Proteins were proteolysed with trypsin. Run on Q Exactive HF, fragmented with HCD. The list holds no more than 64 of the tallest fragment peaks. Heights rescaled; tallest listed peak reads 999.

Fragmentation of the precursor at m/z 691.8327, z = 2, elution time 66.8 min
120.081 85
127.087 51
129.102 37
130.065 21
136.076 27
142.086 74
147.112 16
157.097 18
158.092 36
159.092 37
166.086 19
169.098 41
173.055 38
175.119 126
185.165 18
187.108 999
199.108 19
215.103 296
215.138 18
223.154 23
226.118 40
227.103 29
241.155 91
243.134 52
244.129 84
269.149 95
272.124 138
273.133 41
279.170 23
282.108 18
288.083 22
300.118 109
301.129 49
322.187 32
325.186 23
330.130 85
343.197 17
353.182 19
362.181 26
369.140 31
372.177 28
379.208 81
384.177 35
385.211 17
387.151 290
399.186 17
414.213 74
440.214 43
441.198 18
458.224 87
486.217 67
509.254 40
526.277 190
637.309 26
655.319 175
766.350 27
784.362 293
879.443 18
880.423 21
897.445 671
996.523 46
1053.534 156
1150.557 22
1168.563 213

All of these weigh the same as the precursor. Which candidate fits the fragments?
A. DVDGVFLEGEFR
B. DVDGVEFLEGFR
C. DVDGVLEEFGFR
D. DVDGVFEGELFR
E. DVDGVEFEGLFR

C
Matches among the b and y ions: 10 for A, 11 for B, 14 for C, 10 for D and 10 for E.

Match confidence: very strong
Explained peaks: imm(F) at 120.081 | int GV-CO at 129.102 | int GV at 157.097 | y1-NH3 at 158.092 | int DG at 173.055 | y1 at 175.119 | a2 at 187.108 | b2 at 215.103 | int LE-CO at 215.138 | int LE at 243.134 | int VDG at 272.124 | y2 at 322.187 | b3 at 330.130 | y3-NH3 at 362.181 | b4-H2O at 369.140 | int LEE at 372.177 | y3 at 379.208 | int DGVL at 385.211 | b4 at 387.151 | a5 at 458.224 | b5 at 486.217 | y4-NH3 at 509.254 | y4 at 526.277 | y5-H2O at 637.309 | y5 at 655.319 | y6-H2O at 766.350 | y6 at 784.362 | y7-H2O at 879.443 | y7-NH3 at 880.423 | y7 at 897.445 | y8 at 996.523 | y9 at 1053.534 | y10-H2O at 1150.557 | y10 at 1168.563